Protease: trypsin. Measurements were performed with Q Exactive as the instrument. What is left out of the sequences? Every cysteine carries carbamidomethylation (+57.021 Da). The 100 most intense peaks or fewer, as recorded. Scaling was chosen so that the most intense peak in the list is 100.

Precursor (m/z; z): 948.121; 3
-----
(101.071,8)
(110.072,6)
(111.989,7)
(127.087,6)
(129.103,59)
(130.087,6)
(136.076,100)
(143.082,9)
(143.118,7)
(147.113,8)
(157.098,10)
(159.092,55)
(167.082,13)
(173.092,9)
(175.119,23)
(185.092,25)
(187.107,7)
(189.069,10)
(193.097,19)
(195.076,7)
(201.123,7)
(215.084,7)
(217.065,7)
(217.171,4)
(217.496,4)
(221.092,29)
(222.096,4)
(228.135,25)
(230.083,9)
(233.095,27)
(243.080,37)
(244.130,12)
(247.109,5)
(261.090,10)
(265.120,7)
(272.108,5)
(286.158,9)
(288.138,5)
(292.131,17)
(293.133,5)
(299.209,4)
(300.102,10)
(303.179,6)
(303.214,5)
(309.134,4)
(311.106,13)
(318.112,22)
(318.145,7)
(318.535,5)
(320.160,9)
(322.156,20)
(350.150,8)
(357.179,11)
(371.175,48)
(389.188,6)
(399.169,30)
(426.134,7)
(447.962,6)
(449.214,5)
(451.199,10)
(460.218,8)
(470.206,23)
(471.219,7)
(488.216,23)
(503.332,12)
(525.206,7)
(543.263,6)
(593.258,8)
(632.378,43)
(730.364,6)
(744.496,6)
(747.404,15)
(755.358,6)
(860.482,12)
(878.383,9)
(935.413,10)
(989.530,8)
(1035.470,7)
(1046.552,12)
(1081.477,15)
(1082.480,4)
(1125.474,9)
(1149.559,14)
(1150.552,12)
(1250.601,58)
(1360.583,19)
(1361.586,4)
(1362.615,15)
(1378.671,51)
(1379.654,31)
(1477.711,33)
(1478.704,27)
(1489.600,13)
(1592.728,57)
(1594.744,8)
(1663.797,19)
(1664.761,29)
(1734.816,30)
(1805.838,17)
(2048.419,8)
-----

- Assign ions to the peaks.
  - y1 +R, 175.119
- y2 +K, 303.214
- y4 +SL, 503.332
- y5 +E, 632.378
- y6 +D, 747.404
- y7 +I, 860.482
- y8 +E, 989.530
- y9 +C, 1149.559
- y11 +QT, 1378.671
- y12 +V, 1477.711
- y14 +AD, 1663.797
- y15 +A, 1734.816
- y16 +A, 1805.838
- b2 +EM, 261.090
- b3 +G, 318.112
- b5 +VA, 488.216
- b12, 1250.601
- b15 +DVQ, 1592.728
- y6-NH3, 730.364
- b2-H2O, 243.080
- b3-H2O, 300.102
- b4-H2O, 399.169
- b5-H2O, 470.206
- b7-H2O, 755.358
- a2, 233.095
- int GV-CO, 129.103
- int AA, 143.082
- int GV, 157.098
- int TA, 173.092
- int MG, 189.069
- int SL, 201.123
- int VQ, 228.135
- int TAA, 244.130
- int YT-H2O, 247.109
- int YT, 265.120
- int VW, 286.158
- int MGV, 288.138
- int WY-CO, 322.156
- int WY, 350.150
- int AADV, 357.179
- int WYT, 451.199
- immonium Q, 101.071
- immonium Y, 136.076
- immonium W, 159.092
- y9+i, 1150.552
- y12+i, 1478.704

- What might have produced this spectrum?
  1) EMGVAVWYTAAADVQTCEIDESLKR, confident, 99%

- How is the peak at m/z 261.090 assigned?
  The annotation at m/z 261.090 is b2, which stands for the first 2 residues (EM), charge 1+.

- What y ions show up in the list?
  y1, y2, y4, y5, y6, y7, y8, y9, y11, y12, y14, y15 and y16.

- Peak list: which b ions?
  b2, b3, b5, b12 and b15.